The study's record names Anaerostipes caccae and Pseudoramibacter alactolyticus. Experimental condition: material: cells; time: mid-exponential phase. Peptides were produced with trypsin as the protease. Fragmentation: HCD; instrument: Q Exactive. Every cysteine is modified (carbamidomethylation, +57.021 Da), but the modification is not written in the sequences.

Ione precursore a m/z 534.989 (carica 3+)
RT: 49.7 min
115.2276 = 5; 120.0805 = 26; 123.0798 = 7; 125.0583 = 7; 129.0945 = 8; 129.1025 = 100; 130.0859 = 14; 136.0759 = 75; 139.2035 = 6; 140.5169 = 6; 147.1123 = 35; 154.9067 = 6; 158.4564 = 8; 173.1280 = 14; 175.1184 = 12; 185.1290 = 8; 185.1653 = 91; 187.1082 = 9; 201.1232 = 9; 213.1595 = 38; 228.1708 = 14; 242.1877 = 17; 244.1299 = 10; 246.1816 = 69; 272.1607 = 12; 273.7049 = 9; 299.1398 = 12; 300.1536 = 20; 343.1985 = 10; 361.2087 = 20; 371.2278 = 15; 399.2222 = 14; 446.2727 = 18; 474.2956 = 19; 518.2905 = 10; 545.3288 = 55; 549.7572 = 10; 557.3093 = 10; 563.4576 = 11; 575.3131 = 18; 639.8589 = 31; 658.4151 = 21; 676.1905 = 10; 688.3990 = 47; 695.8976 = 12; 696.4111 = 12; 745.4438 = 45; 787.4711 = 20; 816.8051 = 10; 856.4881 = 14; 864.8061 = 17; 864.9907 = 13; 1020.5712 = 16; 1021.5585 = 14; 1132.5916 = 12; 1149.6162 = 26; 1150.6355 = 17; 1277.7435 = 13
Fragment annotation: 120.0805 immonium F; 129.1025 y1-H2O; 130.0859 y1-NH3; 147.1123 y1; 173.1280 int. SL-CO; 185.1290 int. LA; 185.1653 a2; 201.1232 int. SL; 213.1595 b2; 228.1708 y2-H2O; 242.1877 int. LK; 246.1816 y2; 272.1607 int. SLA; 300.1536 int. ALD; 343.1985 y3-H2O; 361.2087 y3; 371.2278 int. LKE; 399.2222 int. ALDV; 474.2956 y4; 545.3288 y5; 575.3131 y10++; 658.4151 y6; 695.8976 y12++; 745.4438 y7; 856.4881 y8-NH3; 1020.5712 y9; 1132.5916 y10-NH3; 1149.6162 y10
Peptide call: VLLKEFQSLALDVK (confidence 99%)
Molecular formula: C75H127N17O21 | Theoretical neutral mass: 1601.9392 Da | Backbone bonds with an ion: 10 of 13 | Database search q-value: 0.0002 | Precursor neutral mass: 1601.945 Da | Residues the ladder does not order: V1-L2, L3-K4, F6-Q7